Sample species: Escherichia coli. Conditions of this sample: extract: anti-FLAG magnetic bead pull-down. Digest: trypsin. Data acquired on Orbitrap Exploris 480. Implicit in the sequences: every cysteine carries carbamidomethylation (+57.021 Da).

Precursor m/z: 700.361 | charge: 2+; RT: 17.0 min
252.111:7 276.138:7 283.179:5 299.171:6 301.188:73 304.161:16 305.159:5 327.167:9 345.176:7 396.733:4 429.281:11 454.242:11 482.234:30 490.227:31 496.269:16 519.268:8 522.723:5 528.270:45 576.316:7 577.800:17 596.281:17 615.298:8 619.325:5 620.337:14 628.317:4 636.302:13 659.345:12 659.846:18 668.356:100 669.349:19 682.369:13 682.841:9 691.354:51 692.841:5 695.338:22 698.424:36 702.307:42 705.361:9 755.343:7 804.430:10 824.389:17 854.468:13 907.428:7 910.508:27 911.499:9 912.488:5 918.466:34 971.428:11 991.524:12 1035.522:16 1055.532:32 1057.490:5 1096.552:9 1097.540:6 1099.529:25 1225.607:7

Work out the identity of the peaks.
301.188 (y3) | 429.281 (y4) | 576.316 (y5) | 705.361 (y6) | 804.430 (y7) | 918.466 (y8) | 1055.532 (y9) | 528.270 (y9²⁺) | 577.800 (y10²⁺) | 628.317 (y11²⁺) | 345.176 (b4) | 482.234 (b5) | 596.281 (b6) | 695.338 (b7) | 824.389 (b8) | 971.428 (b9) | 1099.529 (b10) | 854.468 (y8-CH4SO) | 496.269 (y9-CH4SO²⁺) | 519.268 (y9-H2O²⁺) | 619.325 (y11-H2O²⁺) | 327.167 (b4-H2O) | 907.428 (b9-CH4SO) | 1035.522 (b10-CH4SO) | 454.242 (a5) | 668.356 (precursor-CH4SO²⁺) | 691.354 (precursor-H2O²⁺) | 252.111 (internal HN) | 276.138 (internal M(+15.99)K)

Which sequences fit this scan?
GSTVHNVEM(+15.99)KPGK (good)

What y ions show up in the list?
y3, y4, y5, y6, y7, y8, y9, y10 and y11.

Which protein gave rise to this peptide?
Large ribosomal subunit protein uL2 (rplB, P60424), residues 138 to 150.

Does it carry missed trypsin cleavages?
Missed cleavages: none.